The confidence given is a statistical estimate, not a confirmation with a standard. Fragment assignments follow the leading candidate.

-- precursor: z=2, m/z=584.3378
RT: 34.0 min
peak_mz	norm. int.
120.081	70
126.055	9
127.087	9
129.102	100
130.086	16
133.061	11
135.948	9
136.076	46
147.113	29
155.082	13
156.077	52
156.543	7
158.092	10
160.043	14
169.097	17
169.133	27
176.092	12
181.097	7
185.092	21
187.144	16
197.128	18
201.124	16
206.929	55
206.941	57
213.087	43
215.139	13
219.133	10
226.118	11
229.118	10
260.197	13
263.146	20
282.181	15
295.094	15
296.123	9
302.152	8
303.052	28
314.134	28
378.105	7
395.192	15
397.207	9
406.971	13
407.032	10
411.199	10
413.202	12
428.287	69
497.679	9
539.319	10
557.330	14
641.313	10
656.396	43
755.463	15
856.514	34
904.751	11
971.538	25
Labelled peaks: {"y1 +K": 147.11, "y2 +L": 260.20, "y4 +PA": 428.29, "y5 +E": 557.33, "y6 +V": 656.40, "y7 +V": 755.46, "y8 +T": 856.51, "y9 +D": 971.54, "b2 +VP": 197.13, "b4 +DT": 413.20, "y1-18": 129.10, "y1-17": 130.09, "y5-18": 539.32, "b4-18": 395.19, "a2": 169.13, "int PAL": 282.18, "int PDT-18": 296.12, "int PDT": 314.13, "int VEPA": 397.21, "int PDTVVE": 641.31}
Peptide call: VPDTVVEPALK, very strong
Modified residues: none | Elemental formula: C53H90N12O17 | Bond coverage: 8 of 10 | Protein match: Villin-1 (VIL1, P09327) | Location: 240-250 | Measured neutral mass: 1166.661 Da | Cleavage: one end was not made by the enzyme | Order not fixed by the main ion series: V1-P2, P8-A9

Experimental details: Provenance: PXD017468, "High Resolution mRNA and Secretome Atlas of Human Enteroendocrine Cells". Origin (species): Homo sapiens. Experimental condition: material: organoid conditioned medium; treatment: forskolin; dose: 10 µM; time: 24 h secretion after 5 days differentiation; extract: 10 kDa filtrate, endogenous peptides. The sample was digested using trypsin. The spectra come from Q Exactive HF, and fragmentation was by HCD.